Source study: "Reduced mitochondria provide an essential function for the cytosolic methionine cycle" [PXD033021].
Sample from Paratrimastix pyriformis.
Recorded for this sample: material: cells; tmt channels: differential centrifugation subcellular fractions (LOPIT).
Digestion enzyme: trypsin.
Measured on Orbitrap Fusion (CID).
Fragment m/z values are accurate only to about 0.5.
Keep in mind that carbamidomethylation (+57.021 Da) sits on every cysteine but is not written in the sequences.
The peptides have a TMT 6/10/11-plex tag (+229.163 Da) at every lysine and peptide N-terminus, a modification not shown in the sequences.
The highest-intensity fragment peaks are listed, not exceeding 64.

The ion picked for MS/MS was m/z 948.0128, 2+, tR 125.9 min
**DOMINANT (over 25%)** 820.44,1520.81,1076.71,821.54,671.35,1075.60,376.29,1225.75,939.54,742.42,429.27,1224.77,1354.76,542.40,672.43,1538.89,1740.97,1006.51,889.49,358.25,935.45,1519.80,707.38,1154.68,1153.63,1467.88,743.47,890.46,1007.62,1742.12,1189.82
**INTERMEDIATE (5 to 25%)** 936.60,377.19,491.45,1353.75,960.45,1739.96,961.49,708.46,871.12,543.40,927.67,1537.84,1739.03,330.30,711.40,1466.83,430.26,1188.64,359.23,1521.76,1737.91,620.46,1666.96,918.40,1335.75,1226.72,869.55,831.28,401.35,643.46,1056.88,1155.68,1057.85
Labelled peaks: y1 = 376.29 | y2 = 491.45 | y3 = 620.46 | y4 = 707.38 | y5 = 820.44 | y6 = 935.45 | y7 = 1006.51 | y8 = 1153.63 | y9 = 1224.77 | y10 = 1353.75 | y11 = 1466.83 | y12 = 1537.84 | b1 = 358.25 | b2 = 429.27 | b3 = 542.40 | b4 = 671.35 | b5 = 742.42 | b6 = 889.49 | b7 = 960.45 | b8 = 1075.60 | b9 = 1188.64 | b12 = 1519.80 | y6-NH3 = 918.40 | y10-H2O = 1335.75 | a1 = 330.30 | a2 = 401.35 | a4 = 643.46 | y1+i = 377.19 | b2+i = 430.26 | b3+i = 543.40 | b4+i = 672.43 | y4+i = 708.46 | b5+i = 743.47 | y6+i = 936.60 | y7+i = 1007.62
Proposed peptide: QALEAFADLSEDK
Confidence in the match: secure, 99%
PTMs: only the fixed ones; Molecular formula: C78[13C]8H137N17[15N]2O28; Mass error: +1.1 ppm; Intensity explained: 57%; Bonds covered: 12 of 12; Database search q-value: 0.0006; Source protein: Uncharacterized protein (PAPYR_7483, A0ABQ8UD57); Position in protein: 1454-1466; Organism: Paratrimastix pyriformis; Measured neutral mass: 1894.011 Da; Order taken from the database: none